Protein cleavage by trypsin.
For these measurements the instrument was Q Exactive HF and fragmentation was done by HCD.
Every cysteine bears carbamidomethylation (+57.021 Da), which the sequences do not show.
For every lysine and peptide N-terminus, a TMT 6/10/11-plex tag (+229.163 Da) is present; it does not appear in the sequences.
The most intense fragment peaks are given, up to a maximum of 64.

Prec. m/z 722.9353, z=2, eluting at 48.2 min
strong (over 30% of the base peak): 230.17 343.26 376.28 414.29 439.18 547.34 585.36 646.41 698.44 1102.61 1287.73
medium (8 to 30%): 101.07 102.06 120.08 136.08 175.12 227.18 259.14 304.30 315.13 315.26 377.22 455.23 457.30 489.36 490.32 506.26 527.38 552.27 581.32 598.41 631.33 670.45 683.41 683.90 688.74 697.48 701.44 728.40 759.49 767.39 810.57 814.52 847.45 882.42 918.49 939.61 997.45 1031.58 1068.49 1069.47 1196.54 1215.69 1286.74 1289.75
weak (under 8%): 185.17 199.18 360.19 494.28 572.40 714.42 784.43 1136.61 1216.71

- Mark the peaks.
  102.06 Imm-E | 175.12 y1 | 230.17 intact tag | 259.14 y2-NH3 | 315.26 a1 | 343.26 b1 | 360.19 y3-NH3 | 377.22 y3 | 414.29 b2 | 506.26 y4 | 527.38 b3 | 598.41 b4 | 697.48 b5 | 714.42 prec-NH3²⁺ | 810.57 b6 | 847.45 y7 | 918.49 y8 | 939.61 b7 | 1031.58 y9 | 1102.61 y10

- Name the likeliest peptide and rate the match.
  IAIAVLEETTR - very strong, 99%

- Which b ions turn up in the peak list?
  b1, b2, b3, b4, b5, b6 and b7.

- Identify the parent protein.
  E3 SUMO-protein ligase RanBP2 (Ranbp2, A0A8I5YC36), residues 2342 to 2352.

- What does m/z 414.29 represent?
  The ion at m/z 414.29 is b2, corresponding to the first 2 residues (IA), charge 1+.

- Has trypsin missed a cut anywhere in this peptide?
  None.